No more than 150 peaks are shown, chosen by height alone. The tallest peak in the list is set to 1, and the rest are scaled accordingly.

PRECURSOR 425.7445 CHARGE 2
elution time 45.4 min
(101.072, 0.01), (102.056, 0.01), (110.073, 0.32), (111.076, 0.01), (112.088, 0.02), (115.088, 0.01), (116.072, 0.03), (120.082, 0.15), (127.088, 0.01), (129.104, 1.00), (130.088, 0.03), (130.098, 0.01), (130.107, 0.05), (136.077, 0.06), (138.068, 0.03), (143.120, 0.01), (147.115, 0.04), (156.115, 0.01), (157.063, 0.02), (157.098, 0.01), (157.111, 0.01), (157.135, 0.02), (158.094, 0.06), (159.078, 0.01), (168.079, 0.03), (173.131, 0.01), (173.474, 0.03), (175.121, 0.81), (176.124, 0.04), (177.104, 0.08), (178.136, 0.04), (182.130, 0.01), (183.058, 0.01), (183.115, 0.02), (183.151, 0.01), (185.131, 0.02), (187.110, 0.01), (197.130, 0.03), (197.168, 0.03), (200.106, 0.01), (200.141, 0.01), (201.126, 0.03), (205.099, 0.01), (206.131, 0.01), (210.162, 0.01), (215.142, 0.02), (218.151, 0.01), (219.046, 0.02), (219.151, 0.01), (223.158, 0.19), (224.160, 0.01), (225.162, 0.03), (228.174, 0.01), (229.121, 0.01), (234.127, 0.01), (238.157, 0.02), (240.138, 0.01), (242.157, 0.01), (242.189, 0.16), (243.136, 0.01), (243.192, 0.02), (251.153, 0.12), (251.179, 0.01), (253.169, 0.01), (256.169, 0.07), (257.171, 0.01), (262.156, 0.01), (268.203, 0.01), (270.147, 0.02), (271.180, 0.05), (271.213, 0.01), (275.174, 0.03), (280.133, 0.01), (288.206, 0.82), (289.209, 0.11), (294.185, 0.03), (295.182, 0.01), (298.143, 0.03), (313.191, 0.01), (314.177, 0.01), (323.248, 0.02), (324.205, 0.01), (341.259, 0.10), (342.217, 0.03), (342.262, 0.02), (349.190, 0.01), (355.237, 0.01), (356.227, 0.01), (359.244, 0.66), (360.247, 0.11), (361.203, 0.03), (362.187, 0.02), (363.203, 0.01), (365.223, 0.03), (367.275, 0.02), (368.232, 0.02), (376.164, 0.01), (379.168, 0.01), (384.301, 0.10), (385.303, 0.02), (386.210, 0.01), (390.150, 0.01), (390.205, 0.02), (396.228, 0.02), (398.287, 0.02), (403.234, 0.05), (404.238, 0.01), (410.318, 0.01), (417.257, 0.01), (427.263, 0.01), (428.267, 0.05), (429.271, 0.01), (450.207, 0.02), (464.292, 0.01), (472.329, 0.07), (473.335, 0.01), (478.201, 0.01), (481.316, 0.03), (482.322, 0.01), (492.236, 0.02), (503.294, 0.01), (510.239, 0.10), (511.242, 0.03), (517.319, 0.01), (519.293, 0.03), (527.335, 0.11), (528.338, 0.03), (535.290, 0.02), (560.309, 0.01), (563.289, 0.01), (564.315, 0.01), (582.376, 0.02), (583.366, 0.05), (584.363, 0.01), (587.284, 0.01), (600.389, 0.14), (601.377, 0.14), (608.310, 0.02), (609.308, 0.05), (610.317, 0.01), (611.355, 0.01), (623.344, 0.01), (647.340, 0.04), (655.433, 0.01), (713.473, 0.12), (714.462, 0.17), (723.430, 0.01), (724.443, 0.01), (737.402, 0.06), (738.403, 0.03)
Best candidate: LKVC(+47.98)ALR [strong]
Modifications: trioxidation on C4
Formula: C35H67N11O11S
Calculated mass: 849.4742 Da
Error: +0.3 ppm
Intensity explained: 42%
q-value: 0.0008
Neutral mass: 849.474 Da
Stretches of unproven order: none
Assigned peaks:
mz,ion
288.206,y2
175.121,y1
359.244,y3
242.189,b2
289.209,y2 isotope
360.247,y3 isotope
510.239,y4
341.259,b3
158.094,y1-NH3
737.402,y6
271.180,y2-NH3
609.308,y5
176.124,y1 isotope
342.217,y3-NH3
738.403,y6 isotope
225.162,b2-NH3
511.242,y4 isotope
185.131,internal AL
342.262,b3 isotope
112.088,imm(R-NH3)
323.248,b3-H2O
450.207,internal KVC(+47.98)A
157.135,internal AL-CO
243.192,b2 isotope
228.174,internal KV
610.317,y5 isotope
563.289,b5
379.168,internal KVC(+47.98)
157.111,y1-H2O

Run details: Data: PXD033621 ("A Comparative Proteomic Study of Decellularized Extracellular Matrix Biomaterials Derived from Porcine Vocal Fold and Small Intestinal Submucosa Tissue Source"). The sample material stems from Sus scrofa. The sample: material: small intestinal submucosa; treatment: decellularized (commercial). Peptides were produced with trypsin as the protease. The experiment used Orbitrap Fusion as its mass spectrometer.